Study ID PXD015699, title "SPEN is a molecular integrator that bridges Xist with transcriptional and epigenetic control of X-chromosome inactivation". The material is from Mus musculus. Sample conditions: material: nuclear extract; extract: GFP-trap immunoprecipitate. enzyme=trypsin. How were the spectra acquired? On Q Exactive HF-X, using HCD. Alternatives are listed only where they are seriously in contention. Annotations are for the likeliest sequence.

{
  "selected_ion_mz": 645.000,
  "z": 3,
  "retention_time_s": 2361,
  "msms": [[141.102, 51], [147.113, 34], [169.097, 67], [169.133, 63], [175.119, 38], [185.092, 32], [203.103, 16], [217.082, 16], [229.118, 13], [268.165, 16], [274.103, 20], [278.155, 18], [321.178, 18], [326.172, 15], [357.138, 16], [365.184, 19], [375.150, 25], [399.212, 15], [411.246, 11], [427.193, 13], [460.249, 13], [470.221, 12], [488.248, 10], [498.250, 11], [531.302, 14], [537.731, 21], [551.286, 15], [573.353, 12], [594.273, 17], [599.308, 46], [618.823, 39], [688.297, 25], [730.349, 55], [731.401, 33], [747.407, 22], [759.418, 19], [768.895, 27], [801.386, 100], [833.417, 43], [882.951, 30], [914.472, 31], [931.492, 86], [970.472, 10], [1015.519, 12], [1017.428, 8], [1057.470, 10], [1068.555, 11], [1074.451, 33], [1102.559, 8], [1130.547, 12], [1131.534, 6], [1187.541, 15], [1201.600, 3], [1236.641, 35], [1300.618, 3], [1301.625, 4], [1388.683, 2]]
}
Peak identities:
147.11 → y1
278.16 → y2
365.18 → y3
551.29 → y5
747.41 → y7
931.49 → y9
1068.56 → y10
1236.64 → y12
618.82 → y12^2
768.90 → y15^2
833.42 → y16^2
882.95 → y17^2
169.10 → b2
268.17 → b3
914.47 → y9-17
141.10 → a2
185.09 → internal-PS
229.12 → internal-VE
326.17 → internal-PVE
Best hit: APVETAQPAHPSPVSVSMK (0.99)
Mods: none
Molecular formula: C84H137N23O27S
Source protein: Msx2-interacting protein (Spen, Q62504)
Species: Mus musculus
Precursor neutral mass: 1931.978 Da